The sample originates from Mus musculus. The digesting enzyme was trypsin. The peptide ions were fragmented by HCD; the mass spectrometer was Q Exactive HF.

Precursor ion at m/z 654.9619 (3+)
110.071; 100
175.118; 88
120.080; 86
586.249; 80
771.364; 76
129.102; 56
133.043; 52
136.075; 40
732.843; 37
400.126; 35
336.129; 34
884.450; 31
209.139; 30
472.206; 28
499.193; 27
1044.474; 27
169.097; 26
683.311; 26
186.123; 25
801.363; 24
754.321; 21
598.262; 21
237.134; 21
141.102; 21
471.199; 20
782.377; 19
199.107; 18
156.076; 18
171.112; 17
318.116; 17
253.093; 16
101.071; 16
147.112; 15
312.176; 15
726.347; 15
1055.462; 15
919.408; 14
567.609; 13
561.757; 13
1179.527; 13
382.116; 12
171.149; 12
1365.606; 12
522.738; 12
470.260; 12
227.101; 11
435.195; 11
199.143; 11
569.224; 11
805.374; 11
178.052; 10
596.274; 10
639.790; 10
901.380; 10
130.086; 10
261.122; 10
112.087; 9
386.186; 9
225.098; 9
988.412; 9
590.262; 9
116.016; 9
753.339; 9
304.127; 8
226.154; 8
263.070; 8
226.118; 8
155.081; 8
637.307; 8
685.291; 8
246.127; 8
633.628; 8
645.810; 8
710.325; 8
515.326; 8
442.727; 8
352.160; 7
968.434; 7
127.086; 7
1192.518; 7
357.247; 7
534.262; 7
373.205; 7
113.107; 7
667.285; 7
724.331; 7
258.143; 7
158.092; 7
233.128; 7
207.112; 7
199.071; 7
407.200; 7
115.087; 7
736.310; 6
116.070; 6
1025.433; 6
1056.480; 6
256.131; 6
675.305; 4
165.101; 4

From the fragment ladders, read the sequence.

With a charge of 3+, the precursor at m/z 654.9619 amounts to 1961.864 Da as a neutral molecule.

y ions: C-terminus first, starting mass water plus a proton (19.018):
y1 175.118: +156.100 = R
y2 312.176: +137.058 = H
y3 472.206: +160.030 = C(+57.02)
y4 586.249: +114.043 = N
y5 771.364: +185.115 = K(+57.02)
y6 884.450: +113.086 = L/I
y7 1044.474: +160.024 = C(+57.02)
y? 1365.606: +321.132 = a gap that this step does not resolve
From the final y ion to the full peptide (MH+): 597.27 = a gap that this step does not resolve

b series | from N-terminus | start H+ (1.007):
b2 263.070: +262.063 = a gap consistent with D + M(+15.99), or M + M
b3 400.126: +137.056 = H
b4 499.193: +99.067 = V
b5 598.262: +99.069 = V
b6 685.291: +87.029 = S
b? 1192.518: +507.227 = a gap that this step does not resolve

Joining the ladders at b 685.291 and y 1044.474: 234.11 = a gap consistent with A + Y, or F + S, or H + P

Sequence with mass gaps: <gap 262.063>HVVS<gap 234.11>C(+57.02)LK(+57.02)NC(+57.02)HR. Each L may be isoleucine.

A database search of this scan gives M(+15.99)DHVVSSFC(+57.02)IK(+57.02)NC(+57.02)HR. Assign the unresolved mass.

- M(+15.99)D: calculated 262.062, observed 262.063
- SF: calculated 234.100, observed 234.11
Its calculated mass is 1961.866 Da, and the precursor gives 1961.864.

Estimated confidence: 90%
Peaks accounted for: 110.071 [Imm-H], 175.118 [y1], 120.080 [Imm-F], 586.249 [y4], 771.364 [y5], 133.043 [Imm-C(cam)], 732.843 [y11(2+)], 400.126 [b3], 336.129 [b3-CH4SO], 884.450 [y6], 209.139 [internal HV-CO], 472.206 [y3], 499.193 [b4], 1044.474 [y7], 683.311 [y10(2+)], 754.321 [b7-H2O], 598.262 [b5], 237.134 [internal HV], 471.199 [a4], 782.377 [y12(2+)], 253.093 [internal DH], 312.176 [y2], 567.609 [y13(3+)], 382.116 [b3-H2O], 171.149 [internal VV-CO], 1365.606 [y10], 522.738 [y7(2+)], 435.195 [b4-CH4SO], 199.143 [internal VV], 569.224 [y4-NH3], 596.274 [y8(2+)], 639.790 [y9(2+)], 901.380 [b8-H2O], 112.087 [Imm-R-NH3], 386.186 [y5(2+)], 225.098 [internal DH-CO], 263.070 [b2], 685.291 [b6], 633.628 [prec-CH4SO(3+)], 442.727 [y6(2+)], 352.160 [internal DHV], 1192.518 [b10], 534.262 [b5-CH4SO], 373.205 [internal VVSS], 667.285 [b6-H2O], 724.331 [y11-NH3(2+)], 158.092 [y1-NH3], 199.071 [b2-CH4SO]